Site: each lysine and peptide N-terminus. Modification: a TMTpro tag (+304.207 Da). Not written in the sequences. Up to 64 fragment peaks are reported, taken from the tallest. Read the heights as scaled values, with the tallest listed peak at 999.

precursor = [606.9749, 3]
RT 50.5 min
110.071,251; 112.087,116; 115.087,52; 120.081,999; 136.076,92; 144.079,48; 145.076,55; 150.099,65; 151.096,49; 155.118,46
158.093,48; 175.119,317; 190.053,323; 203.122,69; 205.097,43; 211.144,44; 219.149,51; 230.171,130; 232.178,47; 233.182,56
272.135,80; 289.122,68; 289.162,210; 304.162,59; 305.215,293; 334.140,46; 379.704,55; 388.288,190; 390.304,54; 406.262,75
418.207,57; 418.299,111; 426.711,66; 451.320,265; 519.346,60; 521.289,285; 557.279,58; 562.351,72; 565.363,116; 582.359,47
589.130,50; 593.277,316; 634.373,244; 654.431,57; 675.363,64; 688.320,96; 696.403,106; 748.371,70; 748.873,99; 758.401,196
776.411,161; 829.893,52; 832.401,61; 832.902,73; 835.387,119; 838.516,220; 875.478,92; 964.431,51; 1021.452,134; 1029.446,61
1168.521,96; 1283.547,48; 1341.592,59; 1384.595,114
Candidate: ITDFGEFMRENR
Probability: 0.99
Modified residues: only the fixed ones
Formula: C73[13C]7H124N20[15N]2O24S
Theoretical neutral mass: 1817.9055 Da
Error: -1.4 ppm
Backbone bonds with an ion: 7 of 11
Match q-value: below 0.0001
Protein: Integrator complex subunit 13 (INTS13, Q9NVM9)
Protein positions: 415-426
Taxon: Homo sapiens
Observed mass: 1817.903 Da
Order not fixed by the main ion series: F4-E6, F7-R9
Fragment matches: 120.08 -> imm F | 175.12 -> y1 | 593.28 -> y9²⁺ | 305.22 -> whole tag | 634.37 -> b3 | 289.16 -> y2 | 1021.45 -> y8-NH3 | 835.39 -> y6-NH3 | 112.09 -> imm R-NH3 | 1384.60 -> y11-NH3 | 418.30 -> b1 | 1168.52 -> y9-NH3 | 688.32 -> y5-NH3 | 272.14 -> y2-NH3 | 426.71 -> y6²⁺ | 519.35 -> b2 | 557.28 -> y4-NH3 | 418.21 -> y3 | 390.30 -> a1 | 964.43 -> y7-NH3 | 1283.55 -> y10-NH3 | 158.09 -> y1-NH3 | 334.14 -> internal-FGE | 205.10 -> internal-FG

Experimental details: The sample originates from Homo sapiens. Sample details: strain: LNCaP; material: nuclear lysate. Proteins were subjected to digestion with trypsin. The instrument was Orbitrap Exploris 480, and the fragmentation method was HCD.